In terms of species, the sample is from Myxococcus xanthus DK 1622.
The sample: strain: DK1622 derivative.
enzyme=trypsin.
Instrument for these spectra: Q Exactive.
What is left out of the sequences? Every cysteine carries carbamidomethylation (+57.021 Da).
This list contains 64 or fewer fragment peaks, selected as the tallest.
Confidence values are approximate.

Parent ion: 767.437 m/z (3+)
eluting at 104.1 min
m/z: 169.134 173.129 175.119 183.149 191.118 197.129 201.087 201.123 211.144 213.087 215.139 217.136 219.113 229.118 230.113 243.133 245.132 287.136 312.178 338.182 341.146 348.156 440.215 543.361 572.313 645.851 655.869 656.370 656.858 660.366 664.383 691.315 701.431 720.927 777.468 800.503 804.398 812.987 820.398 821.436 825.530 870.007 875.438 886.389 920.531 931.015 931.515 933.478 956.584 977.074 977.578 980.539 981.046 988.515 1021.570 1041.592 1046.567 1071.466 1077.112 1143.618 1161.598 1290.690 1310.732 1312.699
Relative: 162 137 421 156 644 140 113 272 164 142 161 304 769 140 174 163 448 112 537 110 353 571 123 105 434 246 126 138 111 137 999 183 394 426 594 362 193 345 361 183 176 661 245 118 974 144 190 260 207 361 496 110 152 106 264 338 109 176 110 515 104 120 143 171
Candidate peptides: {"FAELTNALIPGGRGLVQQLFR": "very high, 99%"}
Intensity explained: 52% | Bond coverage: 10 of 20 | Protein: Uncharacterized protein (MXAN_4293, Q1D4F5)
Fragment annotation: 175.119 y1, 664.383 y12 2+, 720.927 y13 2+, 777.468 y14 2+, 812.987 y15 2+, 870.007 y16 2+, 920.531 y17 2+, 977.074 y18 2+, 1041.592 y19 2+, 1077.112 y20 2+, 219.113 b2, 348.156 b3, 1310.732 y12-NH3, 655.869 y12-NH3 2+, 981.046 b19-H2O 2+, 191.118 a2, 183.149 int. IP-CO, 197.129 int. LT-H2O, 201.087 int. AE, 211.144 int. IP, 215.139 int. LT, 243.133 int. EL, 287.136 int. TNA, 656.370 y12-NH3 2+ M+1, 977.578 y18 2+ M+1
Further peaks fit a co-eluting peptide: SMTGHMLGAAGGFEGVVSALALAR, charge 3, m/z 768.39; its peaks: 543.361 y5, 701.431 y7, 800.503 y8, 886.389 b9, 956.584 y10, 1071.466 b12